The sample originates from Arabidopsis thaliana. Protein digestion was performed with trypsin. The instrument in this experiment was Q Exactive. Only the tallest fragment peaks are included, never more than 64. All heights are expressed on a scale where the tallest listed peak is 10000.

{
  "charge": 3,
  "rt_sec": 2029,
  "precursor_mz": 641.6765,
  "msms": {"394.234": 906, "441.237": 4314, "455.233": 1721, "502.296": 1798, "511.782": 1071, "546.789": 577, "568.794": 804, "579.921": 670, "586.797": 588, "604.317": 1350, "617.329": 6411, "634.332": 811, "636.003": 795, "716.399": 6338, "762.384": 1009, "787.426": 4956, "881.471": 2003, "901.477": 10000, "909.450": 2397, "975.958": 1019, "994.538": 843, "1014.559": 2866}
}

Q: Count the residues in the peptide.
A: 17 amino acid residues.

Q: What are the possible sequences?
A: RGYKEAGFLNAVDEVVR, probability 99%

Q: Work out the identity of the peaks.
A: {"502.296": "y4", "617.329": "y5", "716.399": "y6", "787.426": "y7", "901.477": "y8", "1014.559": "y9", "634.332": "b5", "762.384": "b7", "909.450": "b8", "455.233": "b8(2+)", "511.782": "b9(2+)", "568.794": "b10(2+)", "604.317": "b11(2+)", "636.003": "precursor-NH3(3+)"}

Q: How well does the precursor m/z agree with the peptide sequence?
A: Since the calculated m/z is 641.6743, the error works out to +3.5 ppm.

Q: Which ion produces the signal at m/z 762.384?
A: The ion observed at m/z 762.384 is b7. It represents the first 7 residues (RGYKEAG), charge 1+.